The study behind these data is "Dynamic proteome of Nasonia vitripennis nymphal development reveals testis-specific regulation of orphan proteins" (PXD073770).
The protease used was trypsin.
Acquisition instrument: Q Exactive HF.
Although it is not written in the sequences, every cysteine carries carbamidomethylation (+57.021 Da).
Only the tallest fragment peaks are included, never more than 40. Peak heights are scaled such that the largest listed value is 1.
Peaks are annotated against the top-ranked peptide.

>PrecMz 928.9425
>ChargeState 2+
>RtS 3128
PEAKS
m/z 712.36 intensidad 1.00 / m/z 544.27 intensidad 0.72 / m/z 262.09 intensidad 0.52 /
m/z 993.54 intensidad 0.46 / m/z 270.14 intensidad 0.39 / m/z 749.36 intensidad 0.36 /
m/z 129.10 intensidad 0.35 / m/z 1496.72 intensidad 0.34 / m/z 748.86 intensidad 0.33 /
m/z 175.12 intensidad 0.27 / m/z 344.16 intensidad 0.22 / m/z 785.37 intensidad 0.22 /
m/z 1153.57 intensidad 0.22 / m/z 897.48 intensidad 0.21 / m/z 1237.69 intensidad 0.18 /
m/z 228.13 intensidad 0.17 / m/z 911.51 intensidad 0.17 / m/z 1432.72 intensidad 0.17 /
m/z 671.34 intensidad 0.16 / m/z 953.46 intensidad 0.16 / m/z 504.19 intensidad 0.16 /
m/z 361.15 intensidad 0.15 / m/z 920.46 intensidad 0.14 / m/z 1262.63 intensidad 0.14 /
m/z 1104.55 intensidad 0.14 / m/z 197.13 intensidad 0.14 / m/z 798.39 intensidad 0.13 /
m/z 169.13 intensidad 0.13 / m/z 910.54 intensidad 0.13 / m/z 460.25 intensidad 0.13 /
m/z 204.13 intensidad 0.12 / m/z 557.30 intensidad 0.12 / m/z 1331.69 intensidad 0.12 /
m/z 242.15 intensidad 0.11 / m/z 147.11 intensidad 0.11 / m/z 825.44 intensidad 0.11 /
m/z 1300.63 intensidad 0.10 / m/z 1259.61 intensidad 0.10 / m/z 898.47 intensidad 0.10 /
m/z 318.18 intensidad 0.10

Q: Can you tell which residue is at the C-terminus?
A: That is lysine (K).

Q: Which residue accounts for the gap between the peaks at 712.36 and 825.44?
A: Subtraction gives 113.08, which matches the residue mass of leucine or isoleucine (L/I) (113.08).

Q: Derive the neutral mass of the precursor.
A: Applying (m/z − 1.00728) × 2 yields 1855.870 Da.

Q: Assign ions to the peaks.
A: 129.10 [y1-H2O+], 147.11 [y1+], 169.13 [internal VP-CO], 197.13 [internal VP], 204.13 [y2+], 262.09 [b2+], 318.18 [y3+], 344.16 [internal PVM(ox)], 361.15 [b3+], 504.19 [internal PVM(ox)C], 544.27 [y5+], 712.36 [y7+], 748.86 [y14++], 749.36 [y14++ M+1], 798.39 [y15++], 825.44 [y8+], 993.54 [y10+], 1153.57 [y11+], 1432.72 [y14-CH4SO+], 1496.72 [y14+]

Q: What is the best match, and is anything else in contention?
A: TCVPVM(ox)CPALPAPENGK
Certainty: near certain

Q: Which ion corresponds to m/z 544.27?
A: The peak at m/z 544.27 is y5+: the last 5 residues (PENGK), charge 1+.

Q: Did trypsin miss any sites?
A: No.

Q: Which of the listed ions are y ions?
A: y1, y2, y3, y5, y7, y8, y10, y11, y14 and y15.

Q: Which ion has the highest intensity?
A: m/z 712.36: y7+, the last 7 residues (PAPENGK), charge 1+.